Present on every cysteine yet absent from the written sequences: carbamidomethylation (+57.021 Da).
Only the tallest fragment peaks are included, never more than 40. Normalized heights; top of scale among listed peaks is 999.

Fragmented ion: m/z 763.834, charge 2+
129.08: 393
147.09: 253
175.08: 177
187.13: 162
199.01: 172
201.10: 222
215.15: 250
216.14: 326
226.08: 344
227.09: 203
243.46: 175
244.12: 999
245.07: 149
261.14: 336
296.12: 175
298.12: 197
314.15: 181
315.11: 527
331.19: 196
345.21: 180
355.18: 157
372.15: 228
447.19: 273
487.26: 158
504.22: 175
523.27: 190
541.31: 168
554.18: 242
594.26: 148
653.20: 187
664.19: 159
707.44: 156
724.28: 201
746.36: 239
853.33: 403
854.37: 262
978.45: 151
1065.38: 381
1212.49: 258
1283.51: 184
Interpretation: NEAFSSEDSLGENK 0.99
Modifications: none
Chemical formula: C62H95N17O28
Bonds covered: 7 of 13
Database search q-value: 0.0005
Protein match: N-acetyltransferase ESCO2 (ESCO2, Q56NI9)
Residues: 304-317
Measured neutral mass: 1525.653 Da
Assignments: 147.09 = y1, 261.14 = y2, 447.19 = y4, 978.45 = y9, 1065.38 = y10, 1212.49 = y11, 1283.51 = y12, 244.12 = b2, 315.11 = b3, 129.08 = y1-H2O, 372.15 = y3-H2O, 226.08 = b2-H2O, 298.12 = b3-NH3, 216.14 = a2

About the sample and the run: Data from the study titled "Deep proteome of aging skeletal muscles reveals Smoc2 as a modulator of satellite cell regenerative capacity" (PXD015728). The sample was obtained from Homo sapiens. The proteins had been digested by trypsin. Data acquired on Orbitrap Fusion Lumos. Fragment tolerance: 0.5 m/z.